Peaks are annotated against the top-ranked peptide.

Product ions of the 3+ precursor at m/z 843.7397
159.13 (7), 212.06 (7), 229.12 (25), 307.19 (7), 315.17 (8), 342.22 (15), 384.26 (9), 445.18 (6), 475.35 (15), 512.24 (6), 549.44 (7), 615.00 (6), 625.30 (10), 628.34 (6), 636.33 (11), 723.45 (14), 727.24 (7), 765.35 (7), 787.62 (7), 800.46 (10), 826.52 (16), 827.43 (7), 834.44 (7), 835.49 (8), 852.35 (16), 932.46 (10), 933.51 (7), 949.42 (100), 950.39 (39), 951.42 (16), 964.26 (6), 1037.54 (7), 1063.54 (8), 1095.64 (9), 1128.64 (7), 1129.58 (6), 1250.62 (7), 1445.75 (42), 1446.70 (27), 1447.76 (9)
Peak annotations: 549.44: y4+, 636.33: y5+ +S, 765.35: y6+ +E, 852.35: y7+ +S, 949.42: y8+ +P, 475.35: y8++, 1445.75: y13+, 723.45: y13++, 787.62: y14++ +K, 625.30: y16+++ +IW, 229.12: b2+ +NN, 342.22: b3+ +I, 834.44: y7-H2O+, 932.46: y8-NH3+, 212.06: b2-NH3+, 159.13: W immonium, 933.51: y8-NH3+ iso1, 950.39: y8+ iso1, 1446.70: y13+ iso1
Leading candidate: NNIEEGIWKPNTAIPSESEMNR (confidence 90%)
Modified residues: none | Theoretical neutral mass: 2528.1966 Da | Precursor mass error: +0.3 ppm | Matched intensity: 68% | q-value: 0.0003 | Observed mass: 2528.197 Da

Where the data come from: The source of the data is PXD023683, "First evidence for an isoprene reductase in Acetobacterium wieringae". Recorded for this sample: organism: enrichment culture (Acetobacterium wieringae and Comamonas sp.); material: cells; medium: H2/bicarbonate minimal medium; treatment: isoprene; time: 10 days. Cleaved with trypsin. MS2 spectra: HCD, acquired on Orbitrap Fusion Lumos. Fragment m/z values are accurate only to about 0.5.